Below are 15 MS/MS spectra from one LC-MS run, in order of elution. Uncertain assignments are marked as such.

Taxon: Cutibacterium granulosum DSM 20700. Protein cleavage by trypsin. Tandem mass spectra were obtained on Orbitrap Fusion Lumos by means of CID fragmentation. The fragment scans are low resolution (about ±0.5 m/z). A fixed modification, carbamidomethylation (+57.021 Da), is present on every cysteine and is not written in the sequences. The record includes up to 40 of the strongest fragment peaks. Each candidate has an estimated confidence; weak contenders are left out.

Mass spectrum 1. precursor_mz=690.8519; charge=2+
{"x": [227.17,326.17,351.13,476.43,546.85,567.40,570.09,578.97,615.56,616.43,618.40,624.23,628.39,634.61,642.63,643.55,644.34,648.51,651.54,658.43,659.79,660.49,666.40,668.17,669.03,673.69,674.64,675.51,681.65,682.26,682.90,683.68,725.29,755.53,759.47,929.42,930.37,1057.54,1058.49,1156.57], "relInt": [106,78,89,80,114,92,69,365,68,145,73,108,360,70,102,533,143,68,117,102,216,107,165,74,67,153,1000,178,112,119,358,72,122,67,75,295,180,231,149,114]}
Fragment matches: no assignments
Ranked matches: none found

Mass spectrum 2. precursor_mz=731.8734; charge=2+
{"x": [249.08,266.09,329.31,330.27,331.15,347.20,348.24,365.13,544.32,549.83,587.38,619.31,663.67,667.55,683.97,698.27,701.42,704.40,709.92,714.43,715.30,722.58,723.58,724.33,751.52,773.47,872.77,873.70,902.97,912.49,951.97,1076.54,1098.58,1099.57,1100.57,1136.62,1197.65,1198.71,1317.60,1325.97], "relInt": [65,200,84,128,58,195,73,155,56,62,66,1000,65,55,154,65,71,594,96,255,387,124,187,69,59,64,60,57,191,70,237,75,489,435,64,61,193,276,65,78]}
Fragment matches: y6 = 751.52, y9 = 1098.58, y9 2+ = 549.83, y10 = 1197.65, y11 2+ = 663.67, b2 = 266.09, b3 = 365.13, b2-NH3 = 249.08, b3-H2O = 347.20, parent-H2O 2+ = 722.58
Ranked matches:
  HQVPSYTFDQIK | 75%

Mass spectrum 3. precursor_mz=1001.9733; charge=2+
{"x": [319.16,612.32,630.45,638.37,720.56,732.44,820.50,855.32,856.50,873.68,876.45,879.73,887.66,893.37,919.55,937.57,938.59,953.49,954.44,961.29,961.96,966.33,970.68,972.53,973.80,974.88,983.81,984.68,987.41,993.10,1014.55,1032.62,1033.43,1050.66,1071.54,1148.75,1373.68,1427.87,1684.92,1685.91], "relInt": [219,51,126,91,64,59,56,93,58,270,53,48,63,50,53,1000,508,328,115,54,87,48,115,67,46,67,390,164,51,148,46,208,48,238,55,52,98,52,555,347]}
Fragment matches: y3 = 319.16, y6 = 630.45, y9 = 1050.66, y15 2+ = 873.68, y17 2+ = 973.80, b6 = 638.37, b9 = 953.49, b12 = 1373.68, b15 = 1684.92, y6-H2O = 612.32, y9-H2O = 1032.62, y10-NH3 = 1148.75, b8-H2O = 820.50, parent-H2O 2+ = 993.10, b9 M+1 = 954.44, y9-H2O M+1 = 1033.43, b15 M+1 = 1685.91
Ranked matches:
  GAEGHWSIDTYRPVDGSR | 90%
Explained intensity: 48%

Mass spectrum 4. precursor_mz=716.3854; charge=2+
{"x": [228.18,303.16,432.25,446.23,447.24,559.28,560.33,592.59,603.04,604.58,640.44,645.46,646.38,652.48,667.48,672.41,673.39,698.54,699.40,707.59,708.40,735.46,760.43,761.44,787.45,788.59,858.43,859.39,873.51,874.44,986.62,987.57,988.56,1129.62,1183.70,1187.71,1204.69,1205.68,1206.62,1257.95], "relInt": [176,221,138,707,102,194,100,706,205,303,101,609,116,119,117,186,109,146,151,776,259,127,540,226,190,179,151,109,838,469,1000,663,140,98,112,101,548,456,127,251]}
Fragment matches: no assignments
Ranked matches: none found

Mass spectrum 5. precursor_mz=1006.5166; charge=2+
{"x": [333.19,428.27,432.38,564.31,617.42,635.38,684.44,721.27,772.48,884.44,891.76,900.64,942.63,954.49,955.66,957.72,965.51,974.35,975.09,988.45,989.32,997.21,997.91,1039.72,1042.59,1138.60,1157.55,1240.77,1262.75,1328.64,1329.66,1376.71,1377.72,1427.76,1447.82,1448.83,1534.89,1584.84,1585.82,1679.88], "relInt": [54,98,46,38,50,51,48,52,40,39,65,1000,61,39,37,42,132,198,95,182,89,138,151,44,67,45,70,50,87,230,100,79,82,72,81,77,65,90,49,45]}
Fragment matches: no assignments
Ranked matches: no confident match

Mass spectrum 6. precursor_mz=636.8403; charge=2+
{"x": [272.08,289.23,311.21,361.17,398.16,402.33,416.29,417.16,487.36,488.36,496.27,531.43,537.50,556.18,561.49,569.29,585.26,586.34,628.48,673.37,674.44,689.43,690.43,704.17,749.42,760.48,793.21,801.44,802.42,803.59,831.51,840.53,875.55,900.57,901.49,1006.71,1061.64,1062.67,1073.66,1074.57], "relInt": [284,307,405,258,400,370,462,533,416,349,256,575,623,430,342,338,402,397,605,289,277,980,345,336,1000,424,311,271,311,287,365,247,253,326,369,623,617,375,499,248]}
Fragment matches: y3 = 416.29, y4 = 487.36, y5 = 673.37, y6 = 801.44, b3 = 272.08, y3-H2O = 398.16, b8-NH3 = 840.53
Ranked matches:
  TVAAEQWAQLR | 90%
Explained intensity: 14% | From protein: UDP-N-acetylmuramoyl-L-alanyl-D-glutamate--2,6-diaminopimelate ligase (murE, U1EWU2) | Location: 531-541

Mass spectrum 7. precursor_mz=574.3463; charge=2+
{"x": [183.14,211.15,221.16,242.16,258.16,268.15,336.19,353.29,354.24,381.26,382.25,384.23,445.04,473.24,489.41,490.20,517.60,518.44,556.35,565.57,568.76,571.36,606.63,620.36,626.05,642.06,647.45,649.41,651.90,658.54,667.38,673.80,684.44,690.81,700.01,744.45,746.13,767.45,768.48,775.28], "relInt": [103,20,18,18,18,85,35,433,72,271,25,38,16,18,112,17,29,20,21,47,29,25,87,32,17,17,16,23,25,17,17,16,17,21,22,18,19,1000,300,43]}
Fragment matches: y5 = 571.36, y7 = 767.45, y7 2+ = 384.23, y9 2+ = 489.41, b3 = 268.15, b4 = 381.26, a4 = 353.29, parent-H2O 2+ = 565.57, b4 M+1 = 382.25, y7 M+1 = 768.48
Ranked matches:
  LGPIPVPVAER | 65%

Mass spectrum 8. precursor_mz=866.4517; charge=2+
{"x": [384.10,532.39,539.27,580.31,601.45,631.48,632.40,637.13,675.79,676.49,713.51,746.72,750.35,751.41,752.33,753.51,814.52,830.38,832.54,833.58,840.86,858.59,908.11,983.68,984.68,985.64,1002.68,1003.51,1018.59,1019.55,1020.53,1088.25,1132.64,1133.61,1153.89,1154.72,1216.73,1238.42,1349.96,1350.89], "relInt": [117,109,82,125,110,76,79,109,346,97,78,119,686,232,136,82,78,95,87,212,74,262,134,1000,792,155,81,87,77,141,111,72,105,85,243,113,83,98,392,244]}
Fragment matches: y7 = 631.48, y9 = 832.54, y11 = 1018.59, b5 = 601.45, y9-H2O = 814.52
Ranked matches:
  LMNEILDASNGLGASVK | 55%

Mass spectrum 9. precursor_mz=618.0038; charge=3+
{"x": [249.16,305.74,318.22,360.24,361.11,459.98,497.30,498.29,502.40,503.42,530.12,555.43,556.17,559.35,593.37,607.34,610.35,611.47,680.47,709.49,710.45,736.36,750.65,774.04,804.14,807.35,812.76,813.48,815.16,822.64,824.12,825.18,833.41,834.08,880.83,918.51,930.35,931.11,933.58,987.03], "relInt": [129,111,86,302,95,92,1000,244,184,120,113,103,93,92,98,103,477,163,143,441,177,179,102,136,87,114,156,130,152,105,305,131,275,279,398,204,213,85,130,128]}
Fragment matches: no assignments
Ranked matches: no peptide assigned

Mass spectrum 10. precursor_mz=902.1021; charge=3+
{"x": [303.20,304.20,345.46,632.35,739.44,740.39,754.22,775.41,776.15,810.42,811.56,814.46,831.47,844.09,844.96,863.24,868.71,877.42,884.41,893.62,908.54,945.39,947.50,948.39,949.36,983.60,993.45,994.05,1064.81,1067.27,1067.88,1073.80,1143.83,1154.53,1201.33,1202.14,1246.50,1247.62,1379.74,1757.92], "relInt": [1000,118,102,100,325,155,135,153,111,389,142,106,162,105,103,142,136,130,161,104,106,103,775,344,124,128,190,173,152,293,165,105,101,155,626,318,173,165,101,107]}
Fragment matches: y2 = 303.20, y6 = 739.44, y7 = 810.42, y8 = 947.50, y12 = 1379.74, y16 2+ = 908.54, y18 2+ = 993.45, y19 2+ = 1067.27, y22 2+ = 1246.50, y22 3+ = 831.47, b10 = 1154.53, b17 3+ = 632.35, b19 2+ = 1064.81, b21 2+ = 1143.83, b22 2+ = 1201.33, b7 or y14 2+ = 775.41, y15 2+ or b23 3+ = 844.09, y6 M+1 = 740.39, y7 M+1 = 811.56, y8 M+1 = 948.39
Ranked matches:
  VLNDEFGIEHGIMTTVHAYTGDQR selected as M+1 | 90%
Explained intensity: 67%

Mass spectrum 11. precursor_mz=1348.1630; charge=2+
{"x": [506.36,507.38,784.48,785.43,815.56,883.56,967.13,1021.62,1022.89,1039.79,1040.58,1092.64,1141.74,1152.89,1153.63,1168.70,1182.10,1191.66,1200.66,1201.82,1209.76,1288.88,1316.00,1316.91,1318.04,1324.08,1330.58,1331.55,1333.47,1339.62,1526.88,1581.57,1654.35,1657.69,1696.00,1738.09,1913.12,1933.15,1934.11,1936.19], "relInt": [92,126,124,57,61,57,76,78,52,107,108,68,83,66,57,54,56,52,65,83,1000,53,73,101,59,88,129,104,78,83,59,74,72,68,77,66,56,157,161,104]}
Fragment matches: no assignments
Ranked matches: unknown

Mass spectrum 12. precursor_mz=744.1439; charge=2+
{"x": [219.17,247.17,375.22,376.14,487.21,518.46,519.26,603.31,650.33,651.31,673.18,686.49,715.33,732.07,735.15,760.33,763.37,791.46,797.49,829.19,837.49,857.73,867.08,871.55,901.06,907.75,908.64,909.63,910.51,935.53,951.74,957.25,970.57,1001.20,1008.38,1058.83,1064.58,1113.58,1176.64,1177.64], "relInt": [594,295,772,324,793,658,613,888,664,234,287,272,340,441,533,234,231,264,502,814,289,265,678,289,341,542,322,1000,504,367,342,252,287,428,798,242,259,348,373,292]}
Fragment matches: no assignments
Ranked matches: unidentified

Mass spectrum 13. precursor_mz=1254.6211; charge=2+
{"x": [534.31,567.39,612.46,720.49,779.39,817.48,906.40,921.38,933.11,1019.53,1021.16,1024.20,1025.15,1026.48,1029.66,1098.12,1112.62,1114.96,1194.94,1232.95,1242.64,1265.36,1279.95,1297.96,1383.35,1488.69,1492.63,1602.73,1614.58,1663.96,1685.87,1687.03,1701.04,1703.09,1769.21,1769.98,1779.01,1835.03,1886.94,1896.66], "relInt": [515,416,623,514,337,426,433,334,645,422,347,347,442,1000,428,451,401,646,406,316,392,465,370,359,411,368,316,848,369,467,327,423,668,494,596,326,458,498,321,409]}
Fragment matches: no assignments
Ranked matches: no confident match

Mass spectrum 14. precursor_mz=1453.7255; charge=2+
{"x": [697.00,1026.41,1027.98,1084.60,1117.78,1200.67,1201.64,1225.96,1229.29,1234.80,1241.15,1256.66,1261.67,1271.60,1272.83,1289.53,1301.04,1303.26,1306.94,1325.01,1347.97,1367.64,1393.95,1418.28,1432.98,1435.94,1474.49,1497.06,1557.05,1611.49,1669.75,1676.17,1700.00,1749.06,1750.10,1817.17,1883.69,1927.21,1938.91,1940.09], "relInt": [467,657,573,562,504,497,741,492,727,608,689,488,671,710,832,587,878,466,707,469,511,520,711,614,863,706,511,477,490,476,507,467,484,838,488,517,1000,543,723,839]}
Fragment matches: no assignments
Ranked matches: no confident match

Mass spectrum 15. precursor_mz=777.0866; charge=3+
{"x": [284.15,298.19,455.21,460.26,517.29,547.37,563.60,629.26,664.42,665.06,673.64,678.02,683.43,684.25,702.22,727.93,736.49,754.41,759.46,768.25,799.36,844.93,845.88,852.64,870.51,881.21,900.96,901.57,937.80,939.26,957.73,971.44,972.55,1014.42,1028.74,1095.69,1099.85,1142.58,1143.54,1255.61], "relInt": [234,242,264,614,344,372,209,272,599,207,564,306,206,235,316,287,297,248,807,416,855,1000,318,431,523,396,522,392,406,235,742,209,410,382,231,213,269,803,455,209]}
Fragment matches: no assignments
Ranked matches: no confident match